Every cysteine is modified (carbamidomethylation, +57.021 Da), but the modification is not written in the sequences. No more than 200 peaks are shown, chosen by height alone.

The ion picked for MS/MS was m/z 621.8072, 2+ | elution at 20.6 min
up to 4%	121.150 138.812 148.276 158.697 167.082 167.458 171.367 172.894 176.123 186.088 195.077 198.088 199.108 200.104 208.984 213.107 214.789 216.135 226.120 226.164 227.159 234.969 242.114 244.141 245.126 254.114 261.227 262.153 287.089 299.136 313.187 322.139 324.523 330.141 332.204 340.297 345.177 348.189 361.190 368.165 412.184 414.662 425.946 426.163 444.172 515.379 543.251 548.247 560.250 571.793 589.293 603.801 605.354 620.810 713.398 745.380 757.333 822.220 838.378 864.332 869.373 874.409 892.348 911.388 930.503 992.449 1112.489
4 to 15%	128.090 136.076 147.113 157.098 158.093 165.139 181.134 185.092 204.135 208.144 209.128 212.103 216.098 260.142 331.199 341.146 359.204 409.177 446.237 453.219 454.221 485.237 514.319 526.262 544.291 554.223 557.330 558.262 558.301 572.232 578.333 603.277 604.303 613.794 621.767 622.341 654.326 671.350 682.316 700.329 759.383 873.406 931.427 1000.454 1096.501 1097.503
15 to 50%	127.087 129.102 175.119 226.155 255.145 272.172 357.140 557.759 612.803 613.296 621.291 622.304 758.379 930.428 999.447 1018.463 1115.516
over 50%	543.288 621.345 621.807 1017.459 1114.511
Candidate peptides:
1) KPSGDSQPSSPR (confidence 0.99)
Modified residues: none
Elemental formula: C50H83N17O20
Monoisotopic mass: 1241.6000 Da
Protein: Rho GTPase-activating protein 39 (ARHGAP39, Q9C0H5)
Location: 294-305
Species: Homo sapiens
Order not fixed by the main ion series: none
Fragment annotation: y1 (175.119); y2 (272.172); y3 (359.204); y4 (446.237); y5 (543.288); y6 (671.350); y7 (758.379); y8 (873.406); y9 (930.428); y10 (1017.459); y11 (1114.511); y11 2+ (557.759); b2 (226.155); b3 (313.187); b5 (485.237); b7 (700.329); y1-NH3 (158.093); y2-NH3 (255.145); y5-NH3 (526.262); y6-NH3 (654.326); y10-H2O (999.447); y11-H2O (1096.501); b2-H2O (208.144); b2-NH3 (209.128); b7-H2O (682.316); precursor-H2O 2+ (612.803); precursor-NH3 2+ (613.296); precursor 2+ (621.807); int. PS-CO (157.098); int. PS-H2O (167.082); int. PS (185.092); int. SQ-H2O (198.088); int. SQ (216.098); int. QP (226.120); int. PSG (242.114); int. PSGD (357.140); int. PSGDS (444.172); int. PSGDSQ (572.232); y1 iso1 (176.123); b2 iso1 (227.159); y5 iso1 (544.291); y11 2+ iso1 (558.262); precursor-NH3 2+ iso1 (613.794); precursor 2+ iso1 (622.304); y7 iso1 (759.383); y8 iso1 (874.409); y9 iso1 (931.427); y10-H2O iso1 (1000.454); y10 iso1 (1018.463); y11-H2O iso1 (1097.503); y11 iso1 (1115.516)

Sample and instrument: Source organism: Homo sapiens. The enzyme used for digestion was trypsin. MS2 fragmentation method: HCD.